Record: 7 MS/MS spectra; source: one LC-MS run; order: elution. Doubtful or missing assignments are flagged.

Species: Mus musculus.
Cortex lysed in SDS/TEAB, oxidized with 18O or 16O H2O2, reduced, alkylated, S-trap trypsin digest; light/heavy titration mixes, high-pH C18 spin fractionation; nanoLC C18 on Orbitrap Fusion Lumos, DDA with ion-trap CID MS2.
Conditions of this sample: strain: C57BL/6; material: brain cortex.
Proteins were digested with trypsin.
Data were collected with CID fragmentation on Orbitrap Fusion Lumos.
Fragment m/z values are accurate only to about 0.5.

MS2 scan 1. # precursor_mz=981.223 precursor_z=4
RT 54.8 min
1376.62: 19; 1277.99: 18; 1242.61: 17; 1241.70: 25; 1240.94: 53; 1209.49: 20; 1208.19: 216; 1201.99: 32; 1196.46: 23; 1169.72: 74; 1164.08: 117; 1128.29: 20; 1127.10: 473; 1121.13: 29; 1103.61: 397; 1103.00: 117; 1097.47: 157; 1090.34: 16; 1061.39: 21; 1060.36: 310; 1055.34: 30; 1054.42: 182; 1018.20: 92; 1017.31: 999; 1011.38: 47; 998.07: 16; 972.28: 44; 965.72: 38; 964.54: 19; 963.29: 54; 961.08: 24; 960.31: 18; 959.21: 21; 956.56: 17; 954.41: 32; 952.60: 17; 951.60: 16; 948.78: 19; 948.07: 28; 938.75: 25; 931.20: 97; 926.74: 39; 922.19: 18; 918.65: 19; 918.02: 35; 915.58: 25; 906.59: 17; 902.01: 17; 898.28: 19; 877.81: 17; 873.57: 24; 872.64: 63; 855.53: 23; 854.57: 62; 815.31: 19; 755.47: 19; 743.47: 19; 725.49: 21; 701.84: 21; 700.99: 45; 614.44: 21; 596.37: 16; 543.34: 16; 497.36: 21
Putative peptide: VTVDQAEEPTVDQAEEAISSHAPDLKEN(+0.98)GIDTEKPR at M+2 75%
Peak identities:
1376.62: 19 = unassigned; 1277.99: 18 = unassigned; 1242.61: 17 = unassigned; 1241.70: 25 = unassigned; 1240.94: 53 = unassigned; 1209.49: 20 = unassigned; 1208.19: 216 = unassigned; 1201.99: 32 = unassigned; 1196.46: 23 = unassigned; 1169.72: 74 = unassigned; 1164.08: 117 = unassigned; 1128.29: 20 = unassigned; 1127.10: 473 = unassigned; 1121.13: 29 = unassigned; 1103.61: 397 = unassigned; 1103.00: 117 = y30+++; 1097.47: 157 = b31+++ or y30-NH3+++; 1090.34: 16 = unassigned; 1061.39: 21 = unassigned; 1060.36: 310 = unassigned; 1055.34: 30 = unassigned; 1054.42: 182 = y19++; 1018.20: 92 = unassigned; 1017.31: 999 = y28+++; 1011.38: 47 = unassigned; 998.07: 16 = unassigned; 972.28: 44 = unassigned; 965.72: 38 = unassigned; 964.54: 19 = unassigned; 963.29: 54 = unassigned; 961.08: 24 = unassigned; 960.31: 18 = unassigned; 959.21: 21 = unassigned; 956.56: 17 = unassigned; 954.41: 32 = unassigned; 952.60: 17 = unassigned; 951.60: 16 = unassigned; 948.78: 19 = unassigned; 948.07: 28 = unassigned; 938.75: 25 = unassigned; 931.20: 97 = unassigned; 926.74: 39 = unassigned; 922.19: 18 = unassigned; 918.65: 19 = unassigned; 918.02: 35 = unassigned; 915.58: 25 = y8; 906.59: 17 = unassigned; 902.01: 17 = unassigned; 898.28: 19 = unassigned; 877.81: 17 = unassigned; 873.57: 24 = unassigned; 872.64: 63 = unassigned; 855.53: 23 = unassigned; 854.57: 62 = unassigned; 815.31: 19 = unassigned; 755.47: 19 = unassigned; 743.47: 19 = unassigned; 725.49: 21 = b7-H2O; 701.84: 21 = unassigned; 700.99: 45 = y12++; 614.44: 21 = b6; 596.37: 16 = unassigned; 543.34: 16 = unassigned; 497.36: 21 = unassigned

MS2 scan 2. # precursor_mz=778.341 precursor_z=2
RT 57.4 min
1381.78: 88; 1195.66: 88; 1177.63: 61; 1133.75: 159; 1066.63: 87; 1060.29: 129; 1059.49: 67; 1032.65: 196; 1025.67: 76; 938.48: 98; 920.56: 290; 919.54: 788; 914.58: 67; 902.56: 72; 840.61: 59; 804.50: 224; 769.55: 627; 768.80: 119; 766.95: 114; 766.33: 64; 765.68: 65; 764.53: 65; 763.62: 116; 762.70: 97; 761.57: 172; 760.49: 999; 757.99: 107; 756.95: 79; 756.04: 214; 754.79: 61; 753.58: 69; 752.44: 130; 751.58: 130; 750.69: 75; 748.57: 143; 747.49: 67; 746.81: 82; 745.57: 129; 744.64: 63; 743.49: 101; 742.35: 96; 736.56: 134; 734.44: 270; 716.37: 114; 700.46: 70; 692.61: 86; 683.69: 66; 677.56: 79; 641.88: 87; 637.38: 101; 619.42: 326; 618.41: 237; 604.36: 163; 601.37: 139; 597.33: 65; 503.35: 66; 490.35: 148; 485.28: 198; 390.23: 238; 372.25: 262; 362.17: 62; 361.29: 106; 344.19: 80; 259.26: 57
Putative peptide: DGTM(+15.99)TIDWQEWR at M+2 99%
Peak identities:
1381.78: 88 = y10; 1195.66: 88 = unassigned; 1177.63: 61 = unassigned; 1133.75: 159 = y8; 1066.63: 87 = unassigned; 1060.29: 129 = unassigned; 1059.49: 67 = unassigned; 1032.65: 196 = y7; 1025.67: 76 = unassigned; 938.48: 98 = unassigned; 920.56: 290 = y6 M+1; 919.54: 788 = y6; 914.58: 67 = unassigned; 902.56: 72 = y6-NH3; 840.61: 59 = unassigned; 804.50: 224 = y5; 769.55: 627 = unassigned; 768.80: 119 = unassigned; 766.95: 114 = unassigned; 766.33: 64 = unassigned; 765.68: 65 = unassigned; 764.53: 65 = unassigned; 763.62: 116 = unassigned; 762.70: 97 = unassigned; 761.57: 172 = unassigned; 760.49: 999 = unassigned; 757.99: 107 = unassigned; 756.95: 79 = unassigned; 756.04: 214 = unassigned; 754.79: 61 = unassigned; 753.58: 69 = unassigned; 752.44: 130 = unassigned; 751.58: 130 = unassigned; 750.69: 75 = unassigned; 748.57: 143 = unassigned; 747.49: 67 = unassigned; 746.81: 82 = unassigned; 745.57: 129 = unassigned; 744.64: 63 = unassigned; 743.49: 101 = unassigned; 742.35: 96 = unassigned; 736.56: 134 = unassigned; 734.44: 270 = unassigned; 716.37: 114 = unassigned; 700.46: 70 = unassigned; 692.61: 86 = unassigned; 683.69: 66 = unassigned; 677.56: 79 = unassigned; 641.88: 87 = unassigned; 637.38: 101 = unassigned; 619.42: 326 = unassigned; 618.41: 237 = y4; 604.36: 163 = unassigned; 601.37: 139 = y4-NH3; 597.33: 65 = unassigned; 503.35: 66 = unassigned; 490.35: 148 = y3; 485.28: 198 = unassigned; 390.23: 238 = unassigned; 372.25: 262 = unassigned; 362.17: 62 = unassigned; 361.29: 106 = y2; 344.19: 80 = y2-NH3; 259.26: 57 = unassigned

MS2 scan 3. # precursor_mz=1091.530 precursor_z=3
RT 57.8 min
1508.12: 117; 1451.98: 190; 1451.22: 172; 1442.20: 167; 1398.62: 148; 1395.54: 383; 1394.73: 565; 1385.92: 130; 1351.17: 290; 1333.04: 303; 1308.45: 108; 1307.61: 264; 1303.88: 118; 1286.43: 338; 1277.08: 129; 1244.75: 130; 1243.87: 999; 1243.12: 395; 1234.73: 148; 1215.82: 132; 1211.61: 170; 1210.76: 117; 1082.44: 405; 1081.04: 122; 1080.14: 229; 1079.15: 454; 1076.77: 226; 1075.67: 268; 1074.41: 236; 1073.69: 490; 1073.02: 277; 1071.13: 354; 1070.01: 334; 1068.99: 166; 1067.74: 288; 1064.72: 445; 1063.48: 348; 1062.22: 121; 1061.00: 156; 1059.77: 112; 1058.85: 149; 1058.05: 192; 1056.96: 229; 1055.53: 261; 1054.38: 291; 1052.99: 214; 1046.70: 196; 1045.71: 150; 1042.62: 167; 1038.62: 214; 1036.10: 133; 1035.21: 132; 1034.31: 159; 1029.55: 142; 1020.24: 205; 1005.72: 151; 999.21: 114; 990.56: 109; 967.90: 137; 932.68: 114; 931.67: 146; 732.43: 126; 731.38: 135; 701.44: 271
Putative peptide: SAVLISSKPGCFVAGADIN[+0.9840]M[+15.9949]LSSCTTPQEATR at M+1 25%
Peak identities:
1508.12: 117 = y29++; 1451.98: 190 = unassigned; 1451.22: 172 = y28++; 1442.20: 167 = unassigned; 1398.62: 148 = b28++; 1395.54: 383 = unassigned; 1394.73: 565 = y27++; 1385.92: 130 = unassigned; 1351.17: 290 = y26++; 1333.04: 303 = unassigned; 1308.45: 108 = unassigned; 1307.61: 264 = y25++; 1303.88: 118 = unassigned; 1286.43: 338 = b26++; 1277.08: 129 = unassigned; 1244.75: 130 = unassigned; 1243.87: 999 = y24++; 1243.12: 395 = unassigned; 1234.73: 148 = unassigned; 1215.82: 132 = unassigned; 1211.61: 170 = unassigned; 1210.76: 117 = unassigned; 1082.44: 405 = unassigned; 1081.04: 122 = unassigned; 1080.14: 229 = unassigned; 1079.15: 454 = unassigned; 1076.77: 226 = unassigned; 1075.67: 268 = unassigned; 1074.41: 236 = unassigned; 1073.69: 490 = unassigned; 1073.02: 277 = unassigned; 1071.13: 354 = unassigned; 1070.01: 334 = unassigned; 1068.99: 166 = unassigned; 1067.74: 288 = unassigned; 1064.72: 445 = unassigned; 1063.48: 348 = unassigned; 1062.22: 121 = unassigned; 1061.00: 156 = unassigned; 1059.77: 112 = unassigned; 1058.85: 149 = unassigned; 1058.05: 192 = unassigned; 1056.96: 229 = unassigned; 1055.53: 261 = unassigned; 1054.38: 291 = unassigned; 1052.99: 214 = unassigned; 1046.70: 196 = b21++; 1045.71: 150 = unassigned; 1042.62: 167 = unassigned; 1038.62: 214 = unassigned; 1036.10: 133 = unassigned; 1035.21: 132 = unassigned; 1034.31: 159 = unassigned; 1029.55: 142 = unassigned; 1020.24: 205 = unassigned; 1005.72: 151 = unassigned; 999.21: 114 = unassigned; 990.56: 109 = unassigned; 967.90: 137 = unassigned; 932.68: 114 = unassigned; 931.67: 146 = unassigned; 732.43: 126 = unassigned; 731.38: 135 = unassigned; 701.44: 271 = y6

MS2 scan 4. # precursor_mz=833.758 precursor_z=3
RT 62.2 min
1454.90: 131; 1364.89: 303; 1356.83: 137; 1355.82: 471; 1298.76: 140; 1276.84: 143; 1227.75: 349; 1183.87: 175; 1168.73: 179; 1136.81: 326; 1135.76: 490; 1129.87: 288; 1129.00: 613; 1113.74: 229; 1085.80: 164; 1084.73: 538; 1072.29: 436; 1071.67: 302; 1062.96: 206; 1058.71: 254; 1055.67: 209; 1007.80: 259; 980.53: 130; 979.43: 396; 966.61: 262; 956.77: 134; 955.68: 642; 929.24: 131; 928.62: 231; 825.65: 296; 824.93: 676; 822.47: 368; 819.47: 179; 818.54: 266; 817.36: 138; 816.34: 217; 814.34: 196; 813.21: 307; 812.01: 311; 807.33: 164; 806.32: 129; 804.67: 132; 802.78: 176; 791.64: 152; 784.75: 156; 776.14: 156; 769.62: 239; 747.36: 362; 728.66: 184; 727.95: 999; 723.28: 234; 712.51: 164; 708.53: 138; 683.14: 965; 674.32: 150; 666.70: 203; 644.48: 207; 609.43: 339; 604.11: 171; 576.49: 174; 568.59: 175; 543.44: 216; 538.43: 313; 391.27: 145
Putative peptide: LFPHEVANVQPVLDM(+15.99)FTGQNPK at M+2 55%
Peak identities:
1454.90: 131 = unassigned; 1364.89: 303 = unassigned; 1356.83: 137 = unassigned; 1355.82: 471 = unassigned; 1298.76: 140 = unassigned; 1276.84: 143 = unassigned; 1227.75: 349 = unassigned; 1183.87: 175 = unassigned; 1168.73: 179 = unassigned; 1136.81: 326 = b10 M+1; 1135.76: 490 = b10; 1129.87: 288 = unassigned; 1129.00: 613 = unassigned; 1113.74: 229 = unassigned; 1085.80: 164 = unassigned; 1084.73: 538 = unassigned; 1072.29: 436 = unassigned; 1071.67: 302 = unassigned; 1062.96: 206 = unassigned; 1058.71: 254 = unassigned; 1055.67: 209 = unassigned; 1007.80: 259 = unassigned; 980.53: 130 = unassigned; 979.43: 396 = unassigned; 966.61: 262 = unassigned; 956.77: 134 = unassigned; 955.68: 642 = unassigned; 929.24: 131 = unassigned; 928.62: 231 = y17-H2O++; 825.65: 296 = unassigned; 824.93: 676 = unassigned; 822.47: 368 = unassigned; 819.47: 179 = unassigned; 818.54: 266 = unassigned; 817.36: 138 = unassigned; 816.34: 217 = unassigned; 814.34: 196 = unassigned; 813.21: 307 = unassigned; 812.01: 311 = unassigned; 807.33: 164 = unassigned; 806.32: 129 = unassigned; 804.67: 132 = unassigned; 802.78: 176 = unassigned; 791.64: 152 = y7; 784.75: 156 = unassigned; 776.14: 156 = unassigned; 769.62: 239 = unassigned; 747.36: 362 = unassigned; 728.66: 184 = unassigned; 727.95: 999 = unassigned; 723.28: 234 = b6 or b13++; 712.51: 164 = unassigned; 708.53: 138 = unassigned; 683.14: 965 = unassigned; 674.32: 150 = unassigned; 666.70: 203 = b12++; 644.48: 207 = y6; 609.43: 339 = unassigned; 604.11: 171 = unassigned; 576.49: 174 = unassigned; 568.59: 175 = b10++; 543.44: 216 = y5; 538.43: 313 = unassigned; 391.27: 145 = unassigned

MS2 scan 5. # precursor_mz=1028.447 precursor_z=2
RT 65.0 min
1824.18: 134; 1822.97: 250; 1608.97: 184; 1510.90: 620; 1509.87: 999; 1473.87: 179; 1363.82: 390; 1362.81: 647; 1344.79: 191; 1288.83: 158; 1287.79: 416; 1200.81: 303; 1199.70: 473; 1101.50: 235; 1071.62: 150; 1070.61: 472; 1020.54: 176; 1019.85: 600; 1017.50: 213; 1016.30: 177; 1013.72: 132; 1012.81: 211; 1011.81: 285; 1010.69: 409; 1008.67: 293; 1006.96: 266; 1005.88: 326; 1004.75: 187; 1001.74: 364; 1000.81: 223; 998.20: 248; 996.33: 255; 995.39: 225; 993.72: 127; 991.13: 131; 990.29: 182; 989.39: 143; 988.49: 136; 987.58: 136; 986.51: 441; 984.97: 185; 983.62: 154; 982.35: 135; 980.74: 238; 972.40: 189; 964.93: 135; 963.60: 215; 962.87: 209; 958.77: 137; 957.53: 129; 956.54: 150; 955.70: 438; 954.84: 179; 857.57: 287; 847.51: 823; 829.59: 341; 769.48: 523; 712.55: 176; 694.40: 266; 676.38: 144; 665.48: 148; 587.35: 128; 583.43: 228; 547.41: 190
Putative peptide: unidentified

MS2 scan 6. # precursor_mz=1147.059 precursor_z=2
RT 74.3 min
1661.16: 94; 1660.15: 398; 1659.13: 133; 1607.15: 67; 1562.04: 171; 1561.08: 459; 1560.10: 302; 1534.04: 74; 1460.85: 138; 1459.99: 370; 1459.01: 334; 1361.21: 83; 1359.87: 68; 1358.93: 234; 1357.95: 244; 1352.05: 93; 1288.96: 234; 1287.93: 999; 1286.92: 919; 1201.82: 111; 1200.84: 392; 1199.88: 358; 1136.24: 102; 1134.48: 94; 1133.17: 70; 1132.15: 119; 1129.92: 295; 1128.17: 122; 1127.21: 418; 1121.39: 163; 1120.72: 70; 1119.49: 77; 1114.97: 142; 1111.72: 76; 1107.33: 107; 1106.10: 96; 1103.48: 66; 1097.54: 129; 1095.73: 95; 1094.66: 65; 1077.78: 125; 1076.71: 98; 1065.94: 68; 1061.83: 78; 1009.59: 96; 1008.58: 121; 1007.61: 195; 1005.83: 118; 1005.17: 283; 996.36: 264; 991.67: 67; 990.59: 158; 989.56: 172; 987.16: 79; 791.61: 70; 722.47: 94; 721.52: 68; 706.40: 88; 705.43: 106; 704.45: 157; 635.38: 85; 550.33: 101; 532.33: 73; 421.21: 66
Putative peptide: GEVPC[+47.9847]TVTTASPLDDAVLSELK 35%
Peak identities:
1661.16: 94 = unassigned; 1660.15: 398 = unassigned; 1659.13: 133 = y16; 1607.15: 67 = unassigned; 1562.04: 171 = unassigned; 1561.08: 459 = unassigned; 1560.10: 302 = y15; 1534.04: 74 = unassigned; 1460.85: 138 = unassigned; 1459.99: 370 = y14 M+1; 1459.01: 334 = y14; 1361.21: 83 = unassigned; 1359.87: 68 = unassigned; 1358.93: 234 = y13 M+1; 1357.95: 244 = y13; 1352.05: 93 = unassigned; 1288.96: 234 = unassigned; 1287.93: 999 = unassigned; 1286.92: 919 = y12; 1201.82: 111 = unassigned; 1200.84: 392 = unassigned; 1199.88: 358 = y11; 1136.24: 102 = unassigned; 1134.48: 94 = unassigned; 1133.17: 70 = unassigned; 1132.15: 119 = unassigned; 1129.92: 295 = unassigned; 1128.17: 122 = unassigned; 1127.21: 418 = unassigned; 1121.39: 163 = unassigned; 1120.72: 70 = unassigned; 1119.49: 77 = unassigned; 1114.97: 142 = unassigned; 1111.72: 76 = unassigned; 1107.33: 107 = unassigned; 1106.10: 96 = unassigned; 1103.48: 66 = unassigned; 1097.54: 129 = unassigned; 1095.73: 95 = unassigned; 1094.66: 65 = b11; 1077.78: 125 = unassigned; 1076.71: 98 = b11-H2O; 1065.94: 68 = unassigned; 1061.83: 78 = unassigned; 1009.59: 96 = unassigned; 1008.58: 121 = b10 M+1; 1007.61: 195 = b10; 1005.83: 118 = unassigned; 1005.17: 283 = unassigned; 996.36: 264 = unassigned; 991.67: 67 = unassigned; 990.59: 158 = unassigned; 989.56: 172 = b10-H2O; 987.16: 79 = unassigned; 791.61: 70 = unassigned; 722.47: 94 = unassigned; 721.52: 68 = unassigned; 706.40: 88 = unassigned; 705.43: 106 = unassigned; 704.45: 157 = unassigned; 635.38: 85 = b6; 550.33: 101 = unassigned; 532.33: 73 = unassigned; 421.21: 66 = unassigned

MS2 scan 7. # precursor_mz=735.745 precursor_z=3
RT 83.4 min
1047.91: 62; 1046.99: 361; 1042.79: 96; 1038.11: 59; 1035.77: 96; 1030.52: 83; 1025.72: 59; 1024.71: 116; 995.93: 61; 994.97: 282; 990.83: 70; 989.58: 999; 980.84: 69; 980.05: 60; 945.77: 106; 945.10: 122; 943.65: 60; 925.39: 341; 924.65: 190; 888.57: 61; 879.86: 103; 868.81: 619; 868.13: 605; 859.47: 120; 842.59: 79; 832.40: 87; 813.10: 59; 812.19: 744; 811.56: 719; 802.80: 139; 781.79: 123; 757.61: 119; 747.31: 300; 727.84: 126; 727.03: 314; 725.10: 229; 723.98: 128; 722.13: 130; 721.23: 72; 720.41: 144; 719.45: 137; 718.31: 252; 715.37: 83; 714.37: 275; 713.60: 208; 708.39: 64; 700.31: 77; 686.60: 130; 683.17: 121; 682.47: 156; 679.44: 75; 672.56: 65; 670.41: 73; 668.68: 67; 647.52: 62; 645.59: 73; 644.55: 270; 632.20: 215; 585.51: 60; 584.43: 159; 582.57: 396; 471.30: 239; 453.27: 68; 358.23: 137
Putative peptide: IDELIEETVKEM(+15.99)ITLLVAK at M+2 99%
Peak identities:
1047.91: 62 = unassigned; 1046.99: 361 = unassigned; 1042.79: 96 = unassigned; 1038.11: 59 = unassigned; 1035.77: 96 = unassigned; 1030.52: 83 = unassigned; 1025.72: 59 = unassigned; 1024.71: 116 = unassigned; 995.93: 61 = unassigned; 994.97: 282 = unassigned; 990.83: 70 = unassigned; 989.58: 999 = unassigned; 980.84: 69 = unassigned; 980.05: 60 = unassigned; 945.77: 106 = unassigned; 945.10: 122 = unassigned; 943.65: 60 = b8; 925.39: 341 = unassigned; 924.65: 190 = unassigned; 888.57: 61 = unassigned; 879.86: 103 = unassigned; 868.81: 619 = unassigned; 868.13: 605 = unassigned; 859.47: 120 = unassigned; 842.59: 79 = b7; 832.40: 87 = unassigned; 813.10: 59 = unassigned; 812.19: 744 = unassigned; 811.56: 719 = unassigned; 802.80: 139 = unassigned; 781.79: 123 = unassigned; 757.61: 119 = y7; 747.31: 300 = unassigned; 727.84: 126 = unassigned; 727.03: 314 = unassigned; 725.10: 229 = unassigned; 723.98: 128 = b12++; 722.13: 130 = unassigned; 721.23: 72 = unassigned; 720.41: 144 = unassigned; 719.45: 137 = unassigned; 718.31: 252 = unassigned; 715.37: 83 = unassigned; 714.37: 275 = unassigned; 713.60: 208 = b6; 708.39: 64 = unassigned; 700.31: 77 = unassigned; 686.60: 130 = unassigned; 683.17: 121 = unassigned; 682.47: 156 = unassigned; 679.44: 75 = unassigned; 672.56: 65 = y12-H2O++; 670.41: 73 = unassigned; 668.68: 67 = unassigned; 647.52: 62 = unassigned; 645.59: 73 = y6 M+1; 644.55: 270 = y6; 632.20: 215 = unassigned; 585.51: 60 = b5 M+1; 584.43: 159 = b5; 582.57: 396 = unassigned; 471.30: 239 = b4; 453.27: 68 = b4-H2O; 358.23: 137 = b3